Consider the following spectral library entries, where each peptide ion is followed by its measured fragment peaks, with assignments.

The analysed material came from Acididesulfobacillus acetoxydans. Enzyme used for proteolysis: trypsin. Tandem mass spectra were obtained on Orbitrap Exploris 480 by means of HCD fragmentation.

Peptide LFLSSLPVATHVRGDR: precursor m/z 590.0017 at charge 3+
101.072 13
102.055 19
104.053 12
110.072 48 H immonium
120.082 63 F immonium
126.092 18
129.103 57
130.087 10
136.076 44
143.118 11
147.113 17
173.130 11 int(LS-CO)
175.120 46 y1
185.165 17
197.131 9 int(PV)
201.124 12 int(LS)
204.135 10
217.138 19
218.146 10
228.136 12
233.166 59 a2
235.114 9
244.167 15
245.133 10
261.162 46 b2
299.173 16
333.184 11
343.212 13
386.213 10
440.266 16
442.243 9
448.260 16
489.798 13
500.768 11
554.308 74 y10²⁺
572.308 27
584.308 18
584.991 13
610.846 15 y11²⁺
611.358 14
654.364 25 y12²⁺
657.359 13
689.381 18 y13-NH3²⁺
692.344 28
697.885 100 y13²⁺
700.385 16
719.423 23
733.417 11
745.917 12 y14-NH3²⁺
746.438 14
754.425 100 y14²⁺
757.368 14
762.374 12
764.442 18
778.933 19
805.392 22
816.414 17
817.485 12
827.962 13 y15²⁺
844.422 23
863.481 10
882.483 20
1010.554 19 y9
1314.671 11
Chance of being right: 0.99

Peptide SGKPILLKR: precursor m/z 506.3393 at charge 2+
101.072 2
110.072 6
112.088 3 R-NH3 immonium
129.103 80
130.087 2
147.113 5
175.120 15 y1
183.150 2
186.125 14
211.145 2
219.151 2
230.152 2
231.114 2
248.140 2
255.146 1 b3-H2O
273.157 4 b3
276.136 2
294.150 2
303.179 13
312.179 2
320.137 3
324.230 1 int(PIL)
338.146 2
360.200 2
370.210 1 b4
370.264 10 y6²⁺
375.211 2
383.729 2
392.211 2
403.246 3
406.695 5
416.297 3 y3
432.223 1
434.312 6 y7²⁺
448.747 4
456.754 2
457.252 2
465.267 9
465.763 14
476.777 2
487.288 2
488.749 2
489.265 1
497.265 12
497.756 15
498.282 16
512.259 4
529.385 6 y4
551.286 3
610.346 9
642.467 6 y5
653.397 2
672.401 4
675.326 6
701.373 2
709.440 13
710.432 5
722.497 4 y6-NH3
736.409 4
739.523 100 y6
749.419 2
838.469 3
855.509 2
856.478 2
Chance of being right: 0.99